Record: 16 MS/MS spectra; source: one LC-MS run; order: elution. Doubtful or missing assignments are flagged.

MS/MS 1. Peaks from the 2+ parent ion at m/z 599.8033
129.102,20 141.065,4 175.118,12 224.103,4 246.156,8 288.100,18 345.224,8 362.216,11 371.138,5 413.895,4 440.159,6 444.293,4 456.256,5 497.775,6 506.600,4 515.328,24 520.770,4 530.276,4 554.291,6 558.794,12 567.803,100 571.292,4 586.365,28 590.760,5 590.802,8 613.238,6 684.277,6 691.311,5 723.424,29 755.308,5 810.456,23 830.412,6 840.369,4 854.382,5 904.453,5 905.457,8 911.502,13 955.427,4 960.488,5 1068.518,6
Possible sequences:
  [Delta:H(2)C(2)]-GGM[Oxidation]TSHAAVVAR (medium)
Precursor neutral mass: 1197.592 Da
Matched peaks:
129.102,20(unknown) 141.065,4(b2+) 175.118,12(y1+) 224.103,4(b3-CH4SO+) 246.156,8(y2+) 288.100,18(b3+) 345.224,8(y3+) 362.216,11(y7++) 371.138,5(b4-H2O+) 413.895,4(unknown) 440.159,6(unknown) 444.293,4(y4+) 456.256,5(y9++) 497.775,6(unknown) 506.600,4(unknown) 515.328,24(y5+) 520.770,4(y10-H2O++) 530.276,4(unknown) 554.291,6(unknown) 558.794,12(unknown) 567.803,100(precursor-CH4SO++) 571.292,4(unknown) 586.365,28(y6+) 590.760,5(unknown) 590.802,8(precursor-H2O++) 613.238,6(b6+) 684.277,6(b7+) 691.311,5(b8-CH4SO+) 723.424,29(y7+) 755.308,5(b8+) 810.456,23(y8+) 830.412,6(unknown) 840.369,4(unknown) 854.382,5(b9+) 904.453,5(unknown) 905.457,8(unknown) 911.502,13(y9+) 955.427,4(unknown) 960.488,5(b11-CH4SO+) 1068.518,6(unknown)

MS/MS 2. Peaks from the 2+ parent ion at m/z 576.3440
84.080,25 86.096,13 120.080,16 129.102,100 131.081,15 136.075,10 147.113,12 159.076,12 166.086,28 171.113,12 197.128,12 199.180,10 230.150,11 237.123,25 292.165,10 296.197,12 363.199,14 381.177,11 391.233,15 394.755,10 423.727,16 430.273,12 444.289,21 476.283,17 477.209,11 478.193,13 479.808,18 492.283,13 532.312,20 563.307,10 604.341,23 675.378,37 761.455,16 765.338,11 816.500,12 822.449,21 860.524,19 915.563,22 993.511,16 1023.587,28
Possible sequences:
  KYVTKPVVAF (high)
PTMs: none
Backbone bonds with an ion: 8 of 9
Protein match: Succinate--CoA ligase [ADP-forming] subunit alpha (sucD, A0A0H5B3L8)
Precursor neutral mass: 1150.673 Da
Matched peaks:
84.080,25(immonium K-NH3) 86.096,13(unknown) 120.080,16(immonium F) 129.102,100(unknown) 131.081,15(unknown) 136.075,10(immonium Y) 147.113,12(unknown) 159.076,12(unknown) 166.086,28(y1+) 171.113,12(unknown) 197.128,12(unknown) 199.180,10(unknown) 230.150,11(unknown) 237.123,25(y2+) 292.165,10(b2+) 296.197,12(internal PVV) 363.199,14(unknown) 381.177,11(unknown) 391.233,15(b3+) 394.755,10(unknown) 423.727,16(unknown) 430.273,12(unknown) 444.289,21(unknown) 476.283,17(unknown) 477.209,11(unknown) 478.193,13(unknown) 479.808,18(unknown) 492.283,13(b4+) 532.312,20(y5+) 563.307,10(unknown) 604.341,23(unknown) 675.378,37(unknown) 761.455,16(y7+) 765.338,11(unknown) 816.500,12(b7+) 822.449,21(unknown) 860.524,19(y8+) 915.563,22(b8+) 993.511,16(unknown) 1023.587,28(y9+)

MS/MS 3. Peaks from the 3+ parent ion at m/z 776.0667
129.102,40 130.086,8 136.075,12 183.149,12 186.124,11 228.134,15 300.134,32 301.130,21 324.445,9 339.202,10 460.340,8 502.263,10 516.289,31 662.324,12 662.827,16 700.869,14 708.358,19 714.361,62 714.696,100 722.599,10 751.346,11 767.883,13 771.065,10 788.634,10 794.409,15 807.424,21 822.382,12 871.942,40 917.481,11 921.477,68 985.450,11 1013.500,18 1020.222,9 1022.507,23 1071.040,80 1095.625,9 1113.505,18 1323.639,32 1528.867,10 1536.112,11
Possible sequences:
  GKPW[Oxidation]VENVSRPNTITDGLNGR (low)
Precursor neutral mass: 2325.178 Da
Matched peaks:
129.102,40(unknown) 130.086,8(unknown) 136.075,12(unknown) 183.149,12(unknown) 186.124,11(b2+) 228.134,15(internal LN) 300.134,32(internal PW[Oxidation]) 301.130,21(unknown) 324.445,9(unknown) 339.202,10(unknown) 460.340,8(unknown) 502.263,10(unknown) 516.289,31(y5+) 662.324,12(unknown) 662.827,16(unknown) 700.869,14(y13++) 708.358,19(unknown) 714.361,62(y7-H2O+) 714.696,100(unknown) 722.599,10(unknown) 751.346,11(unknown) 767.883,13(unknown) 771.065,10(unknown) 788.634,10(unknown) 794.409,15(unknown) 807.424,21(y15++) 822.382,12(unknown) 871.942,40(y16++) 917.481,11(unknown) 921.477,68(y17++) 985.450,11(unknown) 1013.500,18(b9+) 1020.222,9(unknown) 1022.507,23(y18++) 1071.040,80(y19++) 1095.625,9(unknown) 1113.505,18(unknown) 1323.639,32(unknown) 1528.867,10(unknown) 1536.112,11(unknown)

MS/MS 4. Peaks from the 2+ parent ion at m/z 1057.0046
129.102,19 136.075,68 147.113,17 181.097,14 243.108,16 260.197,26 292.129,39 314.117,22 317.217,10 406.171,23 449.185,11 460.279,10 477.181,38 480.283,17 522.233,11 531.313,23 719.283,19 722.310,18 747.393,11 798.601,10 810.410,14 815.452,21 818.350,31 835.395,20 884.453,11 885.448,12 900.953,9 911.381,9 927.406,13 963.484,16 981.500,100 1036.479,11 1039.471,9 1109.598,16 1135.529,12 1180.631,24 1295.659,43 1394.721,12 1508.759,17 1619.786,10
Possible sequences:
  C[Pyro-carbamidomethyl]AVYQNVDAKPHTDAAEIK (medium)
Precursor neutral mass: 2111.995 Da
Matched peaks:
129.102,19(y1-H2O+) 136.075,68(immonium Y) 147.113,17(y1+) 181.097,14(unknown) 243.108,16(internal QN) 260.197,26(y2+) 292.129,39(internal YQ) 314.117,22(b3+) 317.217,10(unknown) 406.171,23(internal YQN) 449.185,11(a4+) 460.279,10(y4+) 477.181,38(b4+) 480.283,17(unknown) 522.233,11(internal PHTDA) 531.313,23(y5+) 719.283,19(b6+) 722.310,18(unknown) 747.393,11(y7+) 798.601,10(unknown) 810.410,14(y15-NH3++) 815.452,21(unknown) 818.350,31(b7+) 835.395,20(unknown) 884.453,11(y8+) 885.448,12(unknown) 900.953,9(unknown) 911.381,9(unknown) 927.406,13(b17++) 963.484,16(y9-H2O+) 981.500,100(y9+) 1036.479,11(unknown) 1039.471,9(unknown) 1109.598,16(y10+) 1135.529,12(unknown) 1180.631,24(y11+) 1295.659,43(y12+) 1394.721,12(y13+) 1508.759,17(y14+) 1619.786,10(unknown)

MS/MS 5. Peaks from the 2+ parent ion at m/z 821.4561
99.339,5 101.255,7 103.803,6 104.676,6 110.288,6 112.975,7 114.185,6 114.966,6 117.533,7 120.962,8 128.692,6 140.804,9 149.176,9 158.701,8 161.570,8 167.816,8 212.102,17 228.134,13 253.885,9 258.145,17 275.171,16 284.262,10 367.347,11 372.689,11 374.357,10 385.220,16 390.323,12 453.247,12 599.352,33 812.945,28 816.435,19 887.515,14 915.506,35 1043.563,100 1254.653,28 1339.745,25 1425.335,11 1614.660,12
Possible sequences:
  RIDQFGVVQPNIQK (fairly high)
PTMs: none
Backbone bonds with an ion: 6 of 13
Precursor neutral mass: 1640.898 Da
Matched peaks:
99.339,5(unknown) 101.255,7(unknown) 103.803,6(unknown) 104.676,6(unknown) 110.288,6(unknown) 112.975,7(unknown) 114.185,6(unknown) 114.966,6(unknown) 117.533,7(unknown) 120.962,8(unknown) 128.692,6(unknown) 140.804,9(unknown) 149.176,9(unknown) 158.701,8(unknown) 161.570,8(unknown) 167.816,8(unknown) 212.102,17(internal PN) 228.134,13(internal VQ) 253.885,9(unknown) 258.145,17(y2-NH3+) 275.171,16(y2+) 284.262,10(unknown) 367.347,11(unknown) 372.689,11(unknown) 374.357,10(unknown) 385.220,16(b3+) 390.323,12(unknown) 453.247,12(internal QPNI) 599.352,33(y5+) 812.945,28(precursor-NH3++) 816.435,19(b7+) 887.515,14(a8+) 915.506,35(b8+) 1043.563,100(b9+) 1254.653,28(b11+) 1339.745,25(unknown) 1425.335,11(unknown) 1614.660,12(unknown)

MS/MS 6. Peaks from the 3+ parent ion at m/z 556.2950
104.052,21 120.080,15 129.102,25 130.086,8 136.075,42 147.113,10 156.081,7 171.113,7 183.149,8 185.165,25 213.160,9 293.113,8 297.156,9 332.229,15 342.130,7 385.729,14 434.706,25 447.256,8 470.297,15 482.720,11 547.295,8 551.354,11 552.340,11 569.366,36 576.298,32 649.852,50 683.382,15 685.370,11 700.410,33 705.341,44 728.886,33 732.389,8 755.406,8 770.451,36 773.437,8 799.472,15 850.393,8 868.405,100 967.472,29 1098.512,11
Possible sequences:
  [Acetyl]-KLSVVMVYEEDGKK (fairly high)
PTMs: acetylation on the N-terminus
Backbone bonds with an ion: 10 of 13
Precursor neutral mass: 1665.863 Da
Matched peaks:
104.052,21(immonium M) 120.080,15(unknown) 129.102,25(y1-H2O+) 130.086,8(y1-NH3+) 136.075,42(immonium Y) 147.113,10(y1+) 156.081,7(unknown) 171.113,7(b1+) 183.149,8(unknown) 185.165,25(unknown) 213.160,9(unknown) 293.113,8(internal YE) 297.156,9(unknown) 332.229,15(y3+) 342.130,7(unknown) 385.729,14(unknown) 434.706,25(y7++) 447.256,8(y4+) 470.297,15(b4+) 482.720,11(unknown) 547.295,8(unknown) 551.354,11(b5-H2O+) 552.340,11(b5-NH3+) 569.366,36(b5+) 576.298,32(y5+) 649.852,50(unknown) 683.382,15(b6-NH3+) 685.370,11(unknown) 700.410,33(b6+) 705.341,44(y6+) 728.886,33(unknown) 732.389,8(unknown) 755.406,8(unknown) 770.451,36(unknown) 773.437,8(unknown) 799.472,15(b7+) 850.393,8(y7-H2O+) 868.405,100(y7+) 967.472,29(y8+) 1098.512,11(y9+)

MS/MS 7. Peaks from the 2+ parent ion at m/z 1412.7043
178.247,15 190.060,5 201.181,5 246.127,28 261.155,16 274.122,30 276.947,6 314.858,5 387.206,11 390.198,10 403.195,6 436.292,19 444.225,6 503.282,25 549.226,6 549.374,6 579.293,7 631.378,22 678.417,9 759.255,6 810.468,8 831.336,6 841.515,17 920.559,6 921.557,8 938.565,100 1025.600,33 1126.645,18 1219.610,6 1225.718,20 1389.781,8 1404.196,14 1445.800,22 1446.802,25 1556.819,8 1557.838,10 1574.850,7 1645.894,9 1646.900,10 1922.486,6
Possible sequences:
  C[Carbamidomethyl]LIGYSNNQEAQGYVTSPPLKLEGGK as its M+1 isotope (fairly high)
PTMs: carbamidomethylation on C1
Backbone bonds with an ion: 13 of 25
Precursor neutral mass: 2823.394 Da (M+1 peak)
Matched peaks:
178.247,15(unknown) 190.060,5(unknown) 201.181,5(unknown) 246.127,28(a2+) 261.155,16(y3+) 274.122,30(b2+) 276.947,6(unknown) 314.858,5(unknown) 387.206,11(b3+) 390.198,10(y4+) 403.195,6(unknown) 436.292,19(internal PPLK) 444.225,6(b4+) 503.282,25(y5+) 549.226,6(unknown) 549.374,6(internal PPLKL) 579.293,7(unknown) 631.378,22(y6+) 678.417,9(internal PPLKLE) 759.255,6(unknown) 810.468,8(unknown) 831.336,6(unknown) 841.515,17(y8+) 920.559,6(y9-H2O+) 921.557,8(y9-H2O+ iso1) 938.565,100(y9+) 1025.600,33(y10+) 1126.645,18(y11+) 1219.610,6(unknown) 1225.718,20(y12+) 1389.781,8(unknown) 1404.196,14(unknown) 1445.800,22(y14+) 1446.802,25(y14+ iso1) 1556.819,8(y15-NH3+) 1557.838,10(unknown) 1574.850,7(unknown) 1645.894,9(unknown) 1646.900,10(unknown) 1922.486,6(unknown)

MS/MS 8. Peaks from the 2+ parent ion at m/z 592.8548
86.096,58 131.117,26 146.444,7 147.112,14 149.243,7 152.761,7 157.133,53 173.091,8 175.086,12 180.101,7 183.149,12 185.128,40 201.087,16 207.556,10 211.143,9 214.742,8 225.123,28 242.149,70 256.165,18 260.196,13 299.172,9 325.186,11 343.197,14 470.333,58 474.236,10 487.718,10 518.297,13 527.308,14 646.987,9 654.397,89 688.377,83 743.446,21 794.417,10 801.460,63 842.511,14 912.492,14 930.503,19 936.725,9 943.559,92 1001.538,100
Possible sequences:
  IQTVAW[Oxidation]PIIK (medium)
Precursor neutral mass: 1183.695 Da
Matched peaks:
86.096,58(immonium L/I) 131.117,26(unknown) 146.444,7(unknown) 147.112,14(y1+) 149.243,7(unknown) 152.761,7(unknown) 157.133,53(unknown) 173.091,8(unknown) 175.086,12(unknown) 180.101,7(unknown) 183.149,12(unknown) 185.128,40(unknown) 201.087,16(unknown) 207.556,10(unknown) 211.143,9(unknown) 214.742,8(unknown) 225.123,28(b2-NH3+) 242.149,70(b2+) 256.165,18(unknown) 260.196,13(y2+) 299.172,9(unknown) 325.186,11(b3-H2O+) 343.197,14(b3+) 470.333,58(y4+) 474.236,10(internal TVAW[Oxidation]) 487.718,10(unknown) 518.297,13(unknown) 527.308,14(y9-H2O++) 646.987,9(unknown) 654.397,89(unknown) 688.377,83(unknown) 743.446,21(y6+) 794.417,10(b7-H2O+) 801.460,63(unknown) 842.511,14(y7+) 912.492,14(unknown) 930.503,19(unknown) 936.725,9(unknown) 943.559,92(y8+) 1001.538,100(unknown)

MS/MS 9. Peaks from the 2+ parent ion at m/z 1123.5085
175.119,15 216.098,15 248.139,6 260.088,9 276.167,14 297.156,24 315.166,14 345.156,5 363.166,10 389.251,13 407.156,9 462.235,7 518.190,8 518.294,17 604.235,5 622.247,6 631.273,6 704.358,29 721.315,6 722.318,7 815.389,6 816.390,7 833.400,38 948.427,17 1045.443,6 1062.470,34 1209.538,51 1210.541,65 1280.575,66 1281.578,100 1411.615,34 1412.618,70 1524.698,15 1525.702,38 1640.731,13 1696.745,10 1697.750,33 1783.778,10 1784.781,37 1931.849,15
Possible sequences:
  VSQFSGDLMAFNDEGEEITR as its M+1 isotope (high)
PTMs: none
Backbone bonds with an ion: 15 of 19
Precursor neutral mass: 2245.002 Da (M+1 peak)
Matched peaks:
175.119,15(y1+) 216.098,15(internal SQ) 248.139,6(unknown) 260.088,9(internal SGD) 276.167,14(y2+) 297.156,24(b3-H2O+) 315.166,14(b3+) 345.156,5(internal SQF-H2O) 363.166,10(internal SQF) 389.251,13(y3+) 407.156,9(internal FSGD) 462.235,7(b4+) 518.190,8(unknown) 518.294,17(y4+) 604.235,5(unknown) 622.247,6(unknown) 631.273,6(unknown) 704.358,29(y6+) 721.315,6(b7+) 722.318,7(b7+ iso1) 815.389,6(y7-H2O+) 816.390,7(b8-H2O+) 833.400,38(y7+) 948.427,17(y8+) 1045.443,6(y9-NH3+) 1062.470,34(y9+) 1209.538,51(y10+) 1210.541,65(y10+ iso1) 1280.575,66(y11+) 1281.578,100(y11+ iso1) 1411.615,34(y12+) 1412.618,70(b13+) 1524.698,15(y13+) 1525.702,38(y13+ iso1) 1640.731,13(unknown) 1696.745,10(y15+) 1697.750,33(y15+ iso1) 1783.778,10(y16+) 1784.781,37(y16+ iso1) 1931.849,15(unknown)

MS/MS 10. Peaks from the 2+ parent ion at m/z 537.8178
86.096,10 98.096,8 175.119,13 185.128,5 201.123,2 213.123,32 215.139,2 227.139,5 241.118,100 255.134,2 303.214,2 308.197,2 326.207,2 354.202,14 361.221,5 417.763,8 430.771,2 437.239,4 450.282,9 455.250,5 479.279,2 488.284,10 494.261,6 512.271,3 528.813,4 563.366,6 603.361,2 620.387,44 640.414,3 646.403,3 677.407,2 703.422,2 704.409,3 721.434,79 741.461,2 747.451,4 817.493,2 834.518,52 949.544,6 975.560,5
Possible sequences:
  [Delta:H(2)C(2)]-VDITGIFKR (medium)
Precursor neutral mass: 1073.621 Da
Matched peaks:
86.096,10(immonium L/I) 98.096,8(a1+) 175.119,13(y1+) 185.128,5(unknown) 201.123,2(unknown) 213.123,32(a2+) 215.139,2(internal IT) 227.139,5(unknown) 241.118,100(b2+) 255.134,2(unknown) 303.214,2(y2+) 308.197,2(unknown) 326.207,2(a3+) 354.202,14(b3+) 361.221,5(y6++) 417.763,8(y7++) 430.771,2(unknown) 437.239,4(b4-H2O+) 450.282,9(y3+) 455.250,5(b4+) 479.279,2(unknown) 488.284,10(unknown) 494.261,6(b5-H2O+) 512.271,3(b5+) 528.813,4(precursor-H2O++) 563.366,6(y4+) 603.361,2(y5-NH3+) 620.387,44(y5+) 640.414,3(unknown) 646.403,3(unknown) 677.407,2(unknown) 703.422,2(y6-H2O+) 704.409,3(y6-NH3+) 721.434,79(y6+) 741.461,2(unknown) 747.451,4(unknown) 817.493,2(y7-NH3+) 834.518,52(y7+) 949.544,6(y8+) 975.560,5(unknown)

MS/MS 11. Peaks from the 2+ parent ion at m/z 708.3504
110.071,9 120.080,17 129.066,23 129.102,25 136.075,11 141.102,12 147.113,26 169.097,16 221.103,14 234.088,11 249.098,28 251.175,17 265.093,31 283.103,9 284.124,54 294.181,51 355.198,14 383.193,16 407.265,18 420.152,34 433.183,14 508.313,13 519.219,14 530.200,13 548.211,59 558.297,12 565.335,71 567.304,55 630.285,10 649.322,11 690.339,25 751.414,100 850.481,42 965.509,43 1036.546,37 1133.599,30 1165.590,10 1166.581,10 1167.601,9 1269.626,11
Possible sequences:
  EH[Oxidation]PADVWGTIFK (medium)
Precursor neutral mass: 1414.686 Da
Matched peaks:
110.071,9(immonium H) 120.080,17(immonium F) 129.066,23(unknown) 129.102,25(y1-H2O+) 136.075,11(unknown) 141.102,12(internal PA-CO) 147.113,26(y1+) 169.097,16(internal PA) 221.103,14(unknown) 234.088,11(unknown) 249.098,28(unknown) 251.175,17(unknown) 265.093,31(b2-H2O+) 283.103,9(b2+) 284.124,54(internal PAD) 294.181,51(y2+) 355.198,14(unknown) 383.193,16(internal PADV) 407.265,18(y3+) 420.152,34(unknown) 433.183,14(b4-H2O+) 508.313,13(y4+) 519.219,14(unknown) 530.200,13(unknown) 548.211,59(b5-H2O+) 558.297,12(y10-H2O++) 565.335,71(y5+) 567.304,55(y10++) 630.285,10(unknown) 649.322,11(unknown) 690.339,25(unknown) 751.414,100(y6+) 850.481,42(y7+) 965.509,43(y8+) 1036.546,37(y9+) 1133.599,30(y10+) 1165.590,10(unknown) 1166.581,10(unknown) 1167.601,9(unknown) 1269.626,11(y11-NH3+)

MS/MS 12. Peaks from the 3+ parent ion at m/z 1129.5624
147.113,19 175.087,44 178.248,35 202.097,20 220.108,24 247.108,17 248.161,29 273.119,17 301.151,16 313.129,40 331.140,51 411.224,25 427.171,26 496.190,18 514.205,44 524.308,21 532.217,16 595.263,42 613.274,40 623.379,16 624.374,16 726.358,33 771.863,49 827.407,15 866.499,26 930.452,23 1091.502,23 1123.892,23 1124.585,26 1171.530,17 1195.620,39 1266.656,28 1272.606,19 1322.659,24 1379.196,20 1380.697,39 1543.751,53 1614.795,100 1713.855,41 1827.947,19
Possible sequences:
  W[Oxidation]QNSVLTAGSEVSNALVAYNAAEEKDVLYTK (medium)
Precursor neutral mass: 3385.665 Da
Matched peaks:
147.113,19(y1+) 175.087,44(a1+) 178.248,35(unknown) 202.097,20(unknown) 220.108,24(unknown) 247.108,17(unknown) 248.161,29(y2+) 273.119,17(internal SNA) 301.151,16(internal NSV) 313.129,40(b2-H2O+) 331.140,51(b2+) 411.224,25(y3+) 427.171,26(b3-H2O+) 496.190,18(unknown) 514.205,44(b4-H2O+) 524.308,21(y4+) 532.217,16(b4+) 595.263,42(unknown) 613.274,40(b5-H2O+) 623.379,16(y5+) 624.374,16(unknown) 726.358,33(b6-H2O+) 771.863,49(unknown) 827.407,15(b7-H2O+) 866.499,26(y7+) 930.452,23(unknown) 1091.502,23(unknown) 1123.892,23(precursor-NH3+++) 1124.585,26(y9+) 1171.530,17(b11-H2O+) 1195.620,39(y10+) 1266.656,28(y11+) 1272.606,19(unknown) 1322.659,24(unknown) 1379.196,20(unknown) 1380.697,39(y12+) 1543.751,53(y13+) 1614.795,100(y14+) 1713.855,41(y15+) 1827.947,19(unknown)

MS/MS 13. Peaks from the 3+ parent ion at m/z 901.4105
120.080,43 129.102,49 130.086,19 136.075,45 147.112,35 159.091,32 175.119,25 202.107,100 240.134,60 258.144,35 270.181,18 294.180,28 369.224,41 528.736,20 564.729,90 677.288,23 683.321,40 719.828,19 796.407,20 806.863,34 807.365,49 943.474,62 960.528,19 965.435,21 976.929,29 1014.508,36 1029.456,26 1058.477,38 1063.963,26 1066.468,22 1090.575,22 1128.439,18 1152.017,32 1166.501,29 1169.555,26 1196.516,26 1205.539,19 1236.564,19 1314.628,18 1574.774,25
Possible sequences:
  GSLLSEYGAPDPQLGLYEESYTFK with a calcium ion in place of two protons (+37.947 Da) (unlocalised) (low)
Precursor neutral mass: 2701.210 Da
Matched peaks:
120.080,43(immonium F) 129.102,49(y1-H2O+) 130.086,19(y1-NH3+) 136.075,45(immonium Y) 147.112,35(y1+) 159.091,32(unknown) 175.119,25(unknown) 202.107,100(unknown) 240.134,60(b3-H2O+) 258.144,35(b3+) 270.181,18(unknown) 294.180,28(y2+) 369.224,41(unknown) 528.736,20(unknown) 564.729,90(unknown) 677.288,23(unknown) 683.321,40(unknown) 719.828,19(unknown) 796.407,20(unknown) 806.863,34(unknown) 807.365,49(unknown) 943.474,62(unknown) 960.528,19(unknown) 965.435,21(unknown) 976.929,29(y17++) 1014.508,36(unknown) 1029.456,26(unknown) 1058.477,38(unknown) 1063.963,26(unknown) 1066.468,22(y8+) 1090.575,22(unknown) 1128.439,18(b11+) 1152.017,32(unknown) 1166.501,29(y20++) 1169.555,26(unknown) 1196.516,26(unknown) 1205.539,19(unknown) 1236.564,19(y10+) 1314.628,18(unknown) 1574.774,25(y13+)

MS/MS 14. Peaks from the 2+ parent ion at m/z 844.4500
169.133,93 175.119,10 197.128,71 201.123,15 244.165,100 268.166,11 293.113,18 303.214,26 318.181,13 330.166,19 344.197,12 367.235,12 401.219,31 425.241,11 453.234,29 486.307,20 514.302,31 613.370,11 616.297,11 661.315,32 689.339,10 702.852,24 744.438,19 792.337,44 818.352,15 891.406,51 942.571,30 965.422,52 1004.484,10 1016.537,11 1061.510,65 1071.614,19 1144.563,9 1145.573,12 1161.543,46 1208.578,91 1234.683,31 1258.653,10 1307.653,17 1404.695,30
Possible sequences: unassigned
Precursor neutral mass: 1686.885 Da

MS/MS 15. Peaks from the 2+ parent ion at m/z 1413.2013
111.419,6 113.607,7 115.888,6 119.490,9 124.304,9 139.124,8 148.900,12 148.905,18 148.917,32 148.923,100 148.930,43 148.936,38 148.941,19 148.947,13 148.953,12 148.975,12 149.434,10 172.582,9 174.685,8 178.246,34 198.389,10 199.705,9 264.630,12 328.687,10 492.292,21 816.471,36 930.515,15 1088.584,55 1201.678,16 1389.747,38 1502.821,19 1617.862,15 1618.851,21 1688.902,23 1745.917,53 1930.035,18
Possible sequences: unassigned
Precursor neutral mass: 2824.388 Da

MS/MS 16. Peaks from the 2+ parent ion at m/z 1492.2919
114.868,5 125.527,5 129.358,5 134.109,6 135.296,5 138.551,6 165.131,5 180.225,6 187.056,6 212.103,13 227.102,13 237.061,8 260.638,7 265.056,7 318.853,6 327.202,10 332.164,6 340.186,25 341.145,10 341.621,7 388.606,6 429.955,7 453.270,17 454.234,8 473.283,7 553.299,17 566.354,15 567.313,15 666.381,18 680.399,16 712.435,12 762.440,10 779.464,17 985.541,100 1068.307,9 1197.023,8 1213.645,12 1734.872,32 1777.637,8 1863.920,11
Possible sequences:
  IVNPEILILDEPFNYLDPSSQINIAR (fairly high)
PTMs: none
Backbone bonds with an ion: 9 of 25
Precursor neutral mass: 2982.569 Da
Matched peaks:
114.868,5(unknown) 125.527,5(unknown) 129.358,5(unknown) 134.109,6(unknown) 135.296,5(unknown) 138.551,6(unknown) 165.131,5(unknown) 180.225,6(unknown) 187.056,6(unknown) 212.103,13(internal NP) 227.102,13(internal PE) 237.061,8(unknown) 260.638,7(unknown) 265.056,7(unknown) 318.853,6(unknown) 327.202,10(b3+) 332.164,6(unknown) 340.186,25(internal PEI) 341.145,10(internal NPE) 341.621,7(unknown) 388.606,6(unknown) 429.955,7(unknown) 453.270,17(internal PEIL) 454.234,8(unknown) 473.283,7(y4+) 553.299,17(b5+) 566.354,15(internal PEILI) 567.313,15(unknown) 666.381,18(b6+) 680.399,16(unknown) 712.435,12(unknown) 762.440,10(b7-NH3+) 779.464,17(b7+) 985.541,100(y9+) 1068.307,9(unknown) 1197.023,8(unknown) 1213.645,12(y11+) 1734.872,32(y15+) 1777.637,8(unknown) 1863.920,11(y16+)

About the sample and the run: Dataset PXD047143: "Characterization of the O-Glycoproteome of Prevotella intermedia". The sample material stems from Prevotella intermedia ATCC 25611 = DSM 20706. Conditions of this sample: strain: ATCC 25611. Digested with trypsin. Instrument used: Orbitrap Fusion Lumos.